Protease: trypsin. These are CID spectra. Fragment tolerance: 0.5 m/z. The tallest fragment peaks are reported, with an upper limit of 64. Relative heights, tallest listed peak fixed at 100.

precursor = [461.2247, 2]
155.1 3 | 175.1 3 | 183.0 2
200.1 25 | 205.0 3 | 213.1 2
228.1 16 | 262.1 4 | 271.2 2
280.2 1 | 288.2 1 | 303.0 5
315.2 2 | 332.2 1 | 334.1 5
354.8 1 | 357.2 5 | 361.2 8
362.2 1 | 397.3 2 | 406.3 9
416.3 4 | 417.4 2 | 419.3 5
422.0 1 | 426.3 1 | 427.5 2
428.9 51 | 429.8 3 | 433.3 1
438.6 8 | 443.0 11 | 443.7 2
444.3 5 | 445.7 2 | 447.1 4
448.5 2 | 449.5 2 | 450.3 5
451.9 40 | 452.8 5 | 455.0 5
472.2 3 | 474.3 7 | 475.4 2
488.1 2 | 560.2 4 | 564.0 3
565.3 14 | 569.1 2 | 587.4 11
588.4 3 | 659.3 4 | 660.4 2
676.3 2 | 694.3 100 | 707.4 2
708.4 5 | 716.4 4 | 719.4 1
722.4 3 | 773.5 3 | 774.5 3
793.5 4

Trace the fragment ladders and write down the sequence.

For precursor m/z 461.2247 and charge 2+: neutral mass 920.435 Da.

Here is the y series, read from the C-terminus and starting from water plus a proton (19.018):
y1 175.1: +156.1 = R
y? 450.3: +275.2 = a gap that may be C(+57.02) + D, or F + K/Q, or K/Q + M(+15.99) (this step gives no order)
y? 565.3: +115.0 = D
y? 694.3: +129.0 = E
y? 793.5: +99.2 = V
Subtracting the last y ion from MH+: 127.9 = A with the terminal +57.02

From the N-terminus, the b series, with one proton (1.007) as its origin:
b2 228.1: +227.1 = a gap that may be A + R, or K/Q + V, or L/I + N (this step gives no order)
b3 357.2: +129.1 = E
b4 472.2: +115.0 = D

These steps get as far as (cam)-AVED[275.2]R, leaving the gaps open.

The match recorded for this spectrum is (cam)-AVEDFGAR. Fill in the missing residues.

The gap of 275.2 is FGA, calculated 275.127.
Total: 920.435 Da calculated, 920.435 Da from the precursor.

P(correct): 85%
Fragment annotation:
y1	175.1
y4	450.3
y5	565.3
y6	694.3
y7	793.5
y7²⁺	397.3
b2	228.1
b3	357.2
b4	472.2
a2	200.1
prec-H2O²⁺	451.9